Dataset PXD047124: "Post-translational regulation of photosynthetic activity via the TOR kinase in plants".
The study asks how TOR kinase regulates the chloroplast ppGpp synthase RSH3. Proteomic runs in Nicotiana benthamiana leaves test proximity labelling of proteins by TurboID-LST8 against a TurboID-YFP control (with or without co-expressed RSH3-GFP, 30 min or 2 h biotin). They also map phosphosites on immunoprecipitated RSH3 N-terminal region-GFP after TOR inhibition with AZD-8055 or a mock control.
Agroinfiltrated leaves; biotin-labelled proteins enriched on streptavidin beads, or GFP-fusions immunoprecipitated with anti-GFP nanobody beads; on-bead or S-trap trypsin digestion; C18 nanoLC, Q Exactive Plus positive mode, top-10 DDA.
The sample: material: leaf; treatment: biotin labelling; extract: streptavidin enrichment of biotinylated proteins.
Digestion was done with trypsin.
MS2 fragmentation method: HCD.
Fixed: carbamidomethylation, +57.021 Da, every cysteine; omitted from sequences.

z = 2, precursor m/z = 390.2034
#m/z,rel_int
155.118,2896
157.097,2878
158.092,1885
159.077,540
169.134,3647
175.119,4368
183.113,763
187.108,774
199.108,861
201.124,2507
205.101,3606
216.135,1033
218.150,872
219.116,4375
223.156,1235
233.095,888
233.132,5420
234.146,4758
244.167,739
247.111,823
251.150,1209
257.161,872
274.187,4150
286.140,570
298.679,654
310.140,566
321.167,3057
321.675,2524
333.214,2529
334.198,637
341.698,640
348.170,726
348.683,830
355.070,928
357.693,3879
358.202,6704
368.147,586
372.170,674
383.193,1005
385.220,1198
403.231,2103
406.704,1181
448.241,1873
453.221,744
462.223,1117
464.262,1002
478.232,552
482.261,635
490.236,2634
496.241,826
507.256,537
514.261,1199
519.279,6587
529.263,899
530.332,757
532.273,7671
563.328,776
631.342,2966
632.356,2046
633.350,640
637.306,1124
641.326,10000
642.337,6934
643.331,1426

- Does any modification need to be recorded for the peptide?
  Yes, it is modified: oxidation on M1.

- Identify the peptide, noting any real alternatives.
  M(ox)IADVSK
Confidence in the match: very strong, 99%

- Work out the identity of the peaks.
  - 358.202: parent-CH4SO^2
- 519.279: y5
- 233.132: a2
- 234.146: y2
- 333.214: y3
- 632.356: y6
- 448.241: y4
- 216.135: y2-H2O
- 383.193: b4-CH4SO
- 482.261: b5-CH4SO

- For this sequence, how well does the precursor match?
  Theory gives m/z 390.2020; the error is then +3.5 ppm.

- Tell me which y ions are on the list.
  y2, y3, y4, y5 and y6.